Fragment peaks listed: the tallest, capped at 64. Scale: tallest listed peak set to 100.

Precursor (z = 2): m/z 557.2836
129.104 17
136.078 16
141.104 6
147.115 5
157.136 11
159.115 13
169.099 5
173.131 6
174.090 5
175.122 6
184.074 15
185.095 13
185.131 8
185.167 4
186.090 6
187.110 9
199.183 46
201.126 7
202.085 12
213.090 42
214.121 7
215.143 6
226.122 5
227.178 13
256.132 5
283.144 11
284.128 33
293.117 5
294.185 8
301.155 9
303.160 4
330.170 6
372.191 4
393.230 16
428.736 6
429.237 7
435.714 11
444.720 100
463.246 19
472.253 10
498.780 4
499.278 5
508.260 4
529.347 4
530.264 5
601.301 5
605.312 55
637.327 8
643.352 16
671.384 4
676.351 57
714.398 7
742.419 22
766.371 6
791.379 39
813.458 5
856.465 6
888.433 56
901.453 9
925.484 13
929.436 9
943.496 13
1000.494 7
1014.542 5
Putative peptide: LAYEIN[Deamidated]DFK (confidence 70%)
Ions assigned: 129.104 [y1-H2O]; 136.078 [immonium Y]; 147.115 [y1]; 157.136 [a2]; 185.131 [b2]; 294.185 [y2]; 637.327 [y5]; 766.371 [y6]; 929.436 [y7]

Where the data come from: Conditions of this sample: material: bacterial cells; medium: meat simulation medium; time: exponential growth phase. Proteins were subjected to digestion with trypsin. Instrument: Q Exactive HF-X (fragmentation by HCD).